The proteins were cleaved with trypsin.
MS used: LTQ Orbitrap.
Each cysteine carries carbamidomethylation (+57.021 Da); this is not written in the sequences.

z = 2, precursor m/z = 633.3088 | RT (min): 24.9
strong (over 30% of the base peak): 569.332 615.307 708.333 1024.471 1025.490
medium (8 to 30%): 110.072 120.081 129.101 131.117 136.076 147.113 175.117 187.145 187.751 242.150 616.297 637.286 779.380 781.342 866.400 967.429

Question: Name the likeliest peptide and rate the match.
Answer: LQGTSAAGFEER - 99%

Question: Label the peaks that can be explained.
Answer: 175.117 = y1, 637.286 = y5, 708.333 = y6, 779.380 = y7, 866.400 = y8, 967.429 = y9, 1024.471 = y10, 242.150 = b2, 120.081 = imm. F